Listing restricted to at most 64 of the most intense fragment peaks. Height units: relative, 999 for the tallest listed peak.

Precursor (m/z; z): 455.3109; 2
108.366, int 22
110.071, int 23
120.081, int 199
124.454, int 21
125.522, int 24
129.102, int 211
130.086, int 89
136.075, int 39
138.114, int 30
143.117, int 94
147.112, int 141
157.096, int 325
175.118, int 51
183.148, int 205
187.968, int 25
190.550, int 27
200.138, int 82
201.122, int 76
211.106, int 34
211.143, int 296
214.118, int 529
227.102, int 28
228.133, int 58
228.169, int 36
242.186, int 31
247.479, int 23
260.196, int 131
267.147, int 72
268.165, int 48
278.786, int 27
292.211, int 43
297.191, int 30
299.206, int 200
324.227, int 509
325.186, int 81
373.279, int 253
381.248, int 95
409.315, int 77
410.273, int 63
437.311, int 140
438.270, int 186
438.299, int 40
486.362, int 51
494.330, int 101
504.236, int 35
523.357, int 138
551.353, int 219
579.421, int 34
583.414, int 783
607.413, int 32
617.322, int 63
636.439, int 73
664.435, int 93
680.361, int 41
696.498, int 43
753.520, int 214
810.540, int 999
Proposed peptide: VGGLPILLK
Est. probability: 0.99
Formula: C44H80N10O10
Calculated monoisotopic mass: 908.6059 Da
Precursor error: +1.5 ppm
Matched intensity: 69%
Protein match: dihydroxy-acid dehydratase (LOC116304635, A0A6P8IVZ7)
Observed mass: 908.607 Da
Order not fixed by the main ion series: none
Ion assignments: 129.102 a2; 130.086 y1-NH3; 147.112 y1; 157.096 b2; 183.148 internal LP-CO; 211.143 internal LP; 214.118 b3; 228.133 internal GGL; 242.186 y2-H2O; 260.196 y2; 268.165 internal GLP; 292.211 y5²⁺; 324.227 internal LPI; 325.186 internal GGLP; 373.279 y3; 381.248 internal GLPI; 437.311 internal LPIL; 486.362 y4; 583.414 y5; 696.498 y6; 753.520 y7; 810.540 y8

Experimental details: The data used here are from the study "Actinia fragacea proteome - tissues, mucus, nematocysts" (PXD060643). Taxon: Actinia fragacea. Sample conditions: extract: SDT buffer protein extract, trypsin digest. Proteins were subjected to digestion with trypsin. Measured on Q Exactive HF.